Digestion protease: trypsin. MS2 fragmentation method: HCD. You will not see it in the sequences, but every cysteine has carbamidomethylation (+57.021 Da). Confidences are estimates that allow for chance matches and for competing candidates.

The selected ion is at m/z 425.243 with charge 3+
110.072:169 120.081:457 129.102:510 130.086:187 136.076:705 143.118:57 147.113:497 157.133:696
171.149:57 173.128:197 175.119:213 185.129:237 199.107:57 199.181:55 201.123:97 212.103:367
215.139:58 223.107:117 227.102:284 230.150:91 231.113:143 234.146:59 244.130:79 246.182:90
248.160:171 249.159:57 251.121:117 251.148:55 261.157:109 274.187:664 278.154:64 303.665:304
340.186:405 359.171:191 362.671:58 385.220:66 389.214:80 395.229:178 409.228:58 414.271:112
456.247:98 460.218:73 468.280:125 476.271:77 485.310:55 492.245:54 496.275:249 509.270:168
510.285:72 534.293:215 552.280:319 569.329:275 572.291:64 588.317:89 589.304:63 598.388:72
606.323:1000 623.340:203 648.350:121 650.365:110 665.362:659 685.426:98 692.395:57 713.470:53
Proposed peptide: TKPELVPNFTK
Match probability: 0.99
PTMs: none | Molecular formula: C59H96N14O17 | Calculated monoisotopic mass: 1272.7078 Da | Intensity explained: 39% | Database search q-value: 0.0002 | Observed mass: 1272.707 Da | Order taken from the database: T1-K2, P3-E4
Marked peaks: 606.323 is y5, 129.102 is y1-H2O, 147.113 is y1, 120.081 is immonium F, 340.186 is internal PEL, 303.665 is y5^2+, 569.329 is b5, 359.171 is internal PNF, 130.086 is y1-NH3, 395.229 is y3, 248.160 is y2, 509.270 is y4, 468.280 is internal KPEL, 456.247 is b4, 230.150 is b2, 588.317 is y5-H2O, 460.218 is internal PNFT, 589.304 is y5-NH3, 492.245 is y4-NH3